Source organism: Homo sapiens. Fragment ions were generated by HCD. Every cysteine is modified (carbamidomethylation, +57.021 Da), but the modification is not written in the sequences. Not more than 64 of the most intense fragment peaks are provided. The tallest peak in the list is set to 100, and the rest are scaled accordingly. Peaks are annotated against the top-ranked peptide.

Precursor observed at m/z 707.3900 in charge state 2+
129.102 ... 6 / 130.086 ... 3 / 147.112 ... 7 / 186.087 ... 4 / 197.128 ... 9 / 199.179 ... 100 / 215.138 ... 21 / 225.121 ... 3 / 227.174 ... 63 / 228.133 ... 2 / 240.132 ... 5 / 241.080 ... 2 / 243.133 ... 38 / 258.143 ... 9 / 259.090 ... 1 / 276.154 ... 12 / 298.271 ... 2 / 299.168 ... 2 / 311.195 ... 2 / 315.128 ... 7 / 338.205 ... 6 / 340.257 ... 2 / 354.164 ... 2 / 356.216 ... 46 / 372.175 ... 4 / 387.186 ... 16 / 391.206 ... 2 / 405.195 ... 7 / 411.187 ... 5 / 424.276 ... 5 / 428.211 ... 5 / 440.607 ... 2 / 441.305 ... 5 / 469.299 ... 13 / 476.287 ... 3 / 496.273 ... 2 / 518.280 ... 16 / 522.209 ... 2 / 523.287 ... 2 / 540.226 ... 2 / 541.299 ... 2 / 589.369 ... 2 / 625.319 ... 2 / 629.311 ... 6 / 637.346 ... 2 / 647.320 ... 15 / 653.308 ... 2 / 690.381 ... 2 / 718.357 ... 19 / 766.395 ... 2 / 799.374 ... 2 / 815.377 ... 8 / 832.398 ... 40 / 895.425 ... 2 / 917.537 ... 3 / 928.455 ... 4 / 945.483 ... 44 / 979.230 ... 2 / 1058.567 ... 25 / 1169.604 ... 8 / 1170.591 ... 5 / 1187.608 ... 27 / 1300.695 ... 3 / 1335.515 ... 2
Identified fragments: y1 +K 147.112; y2 +E 276.154; y3 +E 405.195; y4 +L 518.280; y5 +E 647.320; y6 +A 718.357; y7 +N 832.398; y8 +L 945.483; y9 +L 1058.567; y10 +E 1187.608; y11 +L 1300.695; b2 +IL 227.174; b3 +E 356.216; b4 +L 469.299; y1-H2O 129.102; y1-NH3 130.086; y2-H2O 258.143; y3-H2O 387.186; y5-H2O 629.311; y7-NH3 815.377; y8-NH3 928.455; y10-H2O 1169.604; y10-NH3 1170.591; b3-H2O 338.205; a2 199.179; a4 441.305; internal NA 186.087; internal LE-CO 215.138; internal LE-H2O 225.121; internal LN 228.133; internal EE-H2O 241.080; internal LE 243.133; internal EE 259.090; internal LNA 299.168; internal NAE 315.128; internal ELE-H2O 354.164; internal ELE 372.175; internal LNAE 428.211
Proposed peptide: ILELLNAELEEK
ID confidence: firm, 99%
Elemental formula: C63H108N14O22; Monoisotopic mass: 1412.7763 Da; Precursor error: -7.6 ppm; Explained intensity: 90%; Protein: Coiled-coil domain-containing protein 89 (CCDC89, Q8N998); Location: 93-104; Species: Homo sapiens; Observed mass: 1412.765 Da